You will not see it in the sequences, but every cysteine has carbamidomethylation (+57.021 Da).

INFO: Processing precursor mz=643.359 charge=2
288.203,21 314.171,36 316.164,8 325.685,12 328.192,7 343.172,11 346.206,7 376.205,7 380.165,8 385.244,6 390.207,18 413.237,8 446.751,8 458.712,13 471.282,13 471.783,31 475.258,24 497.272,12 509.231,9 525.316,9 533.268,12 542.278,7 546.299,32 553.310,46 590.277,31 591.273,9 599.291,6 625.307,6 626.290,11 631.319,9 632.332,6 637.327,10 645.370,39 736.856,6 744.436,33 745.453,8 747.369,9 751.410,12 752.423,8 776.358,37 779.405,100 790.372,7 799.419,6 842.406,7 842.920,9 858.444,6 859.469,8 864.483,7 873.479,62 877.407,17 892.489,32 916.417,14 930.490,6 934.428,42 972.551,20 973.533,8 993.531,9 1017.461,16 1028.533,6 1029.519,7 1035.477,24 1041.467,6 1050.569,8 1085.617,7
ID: AELVEVVAAQTR - 0.99
Calculated monoisotopic mass: 1284.7038 Da | Intensity explained: 28% | Bonds covered: 7 of 11 | From protein: DNA-binding protein HU (hup, Q1DCD2) | Protein's organism: Myxococcus xanthus | Measured neutral mass: 1284.703 Da | Order not shown by the fragments: A1-E2, A9-R12
Explained peaks: {"y8": 873.479, "y6": 645.370, "b3": 314.171, "y7": 744.436, "y5": 546.299, "y4": 475.258, "y9": 972.551, "b10-NH3": 993.531, "b4": 413.237, "b9-H2O": 864.483, "y10": 1085.617, "b5": 542.278, "a4": 385.244}
Probably mixed in: GERPLPELTGTWDEQAK (3+, m/z 642.99): b3 343.172, y3 346.206, b5 553.310, y5 590.277, y6 776.358, b7 779.405, y7 877.407, b8 892.489, y8 934.428, y9 1035.477

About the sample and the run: Taxonomy: Myxococcus xanthus DK 1622. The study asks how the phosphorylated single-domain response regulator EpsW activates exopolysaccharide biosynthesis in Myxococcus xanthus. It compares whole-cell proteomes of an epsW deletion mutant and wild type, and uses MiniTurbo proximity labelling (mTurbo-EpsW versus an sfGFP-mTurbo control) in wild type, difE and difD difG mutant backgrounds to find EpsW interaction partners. Experimental condition: strain: DK1622 background; material: cells. Digest: trypsin. Acquisition details: instrument Orbitrap Exploris 480, fragmentation HCD.